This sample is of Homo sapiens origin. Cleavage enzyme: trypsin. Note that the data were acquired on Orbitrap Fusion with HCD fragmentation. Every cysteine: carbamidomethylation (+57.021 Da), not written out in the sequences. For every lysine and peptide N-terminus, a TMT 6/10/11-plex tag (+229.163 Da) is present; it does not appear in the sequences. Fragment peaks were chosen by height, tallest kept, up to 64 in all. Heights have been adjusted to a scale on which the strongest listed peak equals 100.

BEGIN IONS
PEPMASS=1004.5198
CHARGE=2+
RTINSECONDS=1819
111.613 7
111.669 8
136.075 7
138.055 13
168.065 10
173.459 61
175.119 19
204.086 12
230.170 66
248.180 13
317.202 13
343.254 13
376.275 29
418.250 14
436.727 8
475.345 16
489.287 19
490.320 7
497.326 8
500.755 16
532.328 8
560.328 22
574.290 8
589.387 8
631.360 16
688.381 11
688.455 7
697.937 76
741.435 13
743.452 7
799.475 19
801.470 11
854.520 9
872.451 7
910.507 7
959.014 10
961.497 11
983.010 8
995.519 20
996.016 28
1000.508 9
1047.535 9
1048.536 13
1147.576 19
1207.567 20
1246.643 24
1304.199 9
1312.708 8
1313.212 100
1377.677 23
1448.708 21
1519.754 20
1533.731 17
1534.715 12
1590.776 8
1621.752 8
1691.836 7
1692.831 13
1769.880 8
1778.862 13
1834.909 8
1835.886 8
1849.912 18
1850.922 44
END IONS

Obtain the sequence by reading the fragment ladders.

For precursor m/z 1004.5198 and charge 2+: neutral mass 2007.025 Da.

Beginning at water plus a proton (19.018), read the y ions from the C-terminus:
y1 175.119: +156.101 = R
y ion 1047.535: +872.416 = an unresolved gap
y ion 1207.567: +160.032 = C(+57.02)
y ion 1377.677: +170.110 = tentatively A + V, or G + L/I, order unknown
y ion 1448.708: +71.031 = A
y ion 1519.754: +71.046 = A
y ion 1590.776: +71.022 = A
y ion 1691.836: +101.060 = T
The gap from the last y ion to the whole peptide (MH+) is 316.20, which corresponds to S with the terminal +229.16

The b ions, taken from the N-terminus, build up from a proton (1.007):
b1 317.202: +316.195 = S with the terminal +229.16
b2 418.250: +101.048 = T
b3 489.287: +71.037 = A
b4 560.328: +71.041 = A
b5 631.360: +71.032 = A
b6 688.381: +57.021 = G
b7 801.470: +113.089 = L/I
b8 961.497: +160.027 = C(+57.02)
b9 1048.536: +87.039 = S

Between the cleavages of b 1048.536 and y 175.119, by the precursor mass: 785.38 = an unresolved gap

What the steps support is STAAAGLCS[785.38]R; they leave the rest open. L is written for L/I.

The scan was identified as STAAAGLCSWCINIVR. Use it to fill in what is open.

785.38 = WC[Carbamidomethyl]INIV (calculated 785.389)
Calculated mass 2007.023 Da; observed 2007.025 Da.

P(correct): 99%
What each peak is: 175.119 (y1); 230.170 (intact tag); 317.202 (b1); 418.250 (b2); 489.287 (b3); 532.328 (a4); 560.328 (b4); 631.360 (b5); 688.381 (b6); 801.470 (b7); 961.497 (b8); 995.519 (precursor-18^2); 996.016 (precursor-17^2); 1047.535 (y8); 1048.536 (b9); 1207.567 (y9); 1377.677 (y11); 1448.708 (y12); 1519.754 (y13); 1590.776 (y14); 1621.752 (b13); 1691.836 (y15); 1692.831 (y15 iso1)